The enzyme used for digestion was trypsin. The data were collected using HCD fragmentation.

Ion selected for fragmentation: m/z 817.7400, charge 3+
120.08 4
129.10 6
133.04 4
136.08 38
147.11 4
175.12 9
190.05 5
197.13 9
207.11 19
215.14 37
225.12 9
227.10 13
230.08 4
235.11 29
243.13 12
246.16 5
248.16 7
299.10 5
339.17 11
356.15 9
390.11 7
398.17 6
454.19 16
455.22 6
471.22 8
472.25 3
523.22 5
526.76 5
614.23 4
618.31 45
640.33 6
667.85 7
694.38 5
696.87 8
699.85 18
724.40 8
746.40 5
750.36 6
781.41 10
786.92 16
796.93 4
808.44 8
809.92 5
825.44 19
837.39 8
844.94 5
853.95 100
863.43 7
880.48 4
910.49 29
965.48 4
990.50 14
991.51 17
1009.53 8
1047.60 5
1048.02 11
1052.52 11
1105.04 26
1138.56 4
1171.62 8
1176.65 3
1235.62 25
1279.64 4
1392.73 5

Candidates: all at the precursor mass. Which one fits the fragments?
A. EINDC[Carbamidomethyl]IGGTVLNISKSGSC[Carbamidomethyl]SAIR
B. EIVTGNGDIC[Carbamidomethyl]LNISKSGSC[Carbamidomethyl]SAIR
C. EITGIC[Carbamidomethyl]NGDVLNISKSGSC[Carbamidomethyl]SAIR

Option A: EINDC[Carbamidomethyl]IGGTVLNISKSGSC[Carbamidomethyl]SAIR.

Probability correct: 99%
Fragment matches: 175.12 y1, 750.36 y7, 837.39 y8, 965.48 y9, 1052.52 y10, 526.76 y10++, 1279.64 y12, 640.33 y12++, 1392.73 y13, 696.87 y13++, 746.40 y14++, 796.93 y15++, 825.44 y16++, 853.95 y17++, 910.49 y18++, 990.50 y19++, 1048.02 y20++, 1105.04 y21++, 243.13 b2, 844.94 y17-H2O++, 225.12 b2-H2O, 339.17 b3-H2O, 454.19 b4-H2O, 614.23 b5-H2O, 215.14 a2, 230.08 int ND, 390.11 int NDC[Carbamidomethyl], 133.04 C(cam) immonium